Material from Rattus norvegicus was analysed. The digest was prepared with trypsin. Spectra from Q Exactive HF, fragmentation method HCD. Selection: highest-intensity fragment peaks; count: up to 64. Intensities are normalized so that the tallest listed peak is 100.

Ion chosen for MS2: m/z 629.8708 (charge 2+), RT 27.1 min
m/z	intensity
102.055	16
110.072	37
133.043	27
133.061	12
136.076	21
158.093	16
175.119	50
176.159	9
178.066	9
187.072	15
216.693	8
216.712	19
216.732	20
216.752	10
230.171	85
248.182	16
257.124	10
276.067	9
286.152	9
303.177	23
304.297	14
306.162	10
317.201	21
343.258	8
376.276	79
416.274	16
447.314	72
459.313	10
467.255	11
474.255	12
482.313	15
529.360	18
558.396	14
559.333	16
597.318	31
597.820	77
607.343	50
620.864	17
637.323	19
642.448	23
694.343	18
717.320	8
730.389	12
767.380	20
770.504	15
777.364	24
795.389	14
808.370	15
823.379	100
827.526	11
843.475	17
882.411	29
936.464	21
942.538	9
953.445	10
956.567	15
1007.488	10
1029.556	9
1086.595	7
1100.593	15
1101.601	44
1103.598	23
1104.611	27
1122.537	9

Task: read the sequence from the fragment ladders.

Precursor record: m/z 629.8708 | charge 2+ | neutral mass 1257.727 Da.

y series | from C-terminus | start H2O + H+ (19.018):
y1 175.119: +156.101 = R
y(n) 303.177: +128.058 = possibly Q, or A + G
y(n) 730.389: +427.212 = a gap of unknown composition
y(n) 843.475: +113.086 = L/I
y(n) 942.538: +99.063 = V
Interval from the last y ion to the full peptide (MH+): 316.20 = S with the terminal +229.16

b ions, from the N-terminus, starting at a proton (1.007):
b1 317.201: +316.194 = S with the terminal +229.16
b2 416.274: +99.073 = V
b3 529.360: +113.086 = L/I
b4 642.448: +113.088 = L/I
b5 770.504: +128.056 = Q
b6 827.526: +57.022 = G
b7 956.567: +129.041 = E
Whole peptide (MH+, less water) minus the last b ion: 284.16 = possibly Q + R

Reading, N- to C-terminus: [TMT6plex]-SVLLQGE(128.058 Da)R (unresolved stretches are given as masses). Leu and Ile weigh the same, so both are written L.

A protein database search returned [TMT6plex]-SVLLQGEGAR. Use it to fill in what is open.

128.058 Da is GA, whose residues add up to 128.059.
Total: 1257.724 Da calculated, 1257.727 Da from the precursor.

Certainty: near certain
Matched peaks: whole tag (230.17), y1 (175.12), b4 (642.45), y3 (303.18), b1 (317.20), b3 (529.36), y8 (843.48), parent-H2O++ (620.86), y1-NH3 (158.09), b2 (416.27), E immonium (102.06), b7 (956.57), b5 (770.50), y7 (730.39), b6 (827.53), y9 (942.54), y3-NH3 (286.15)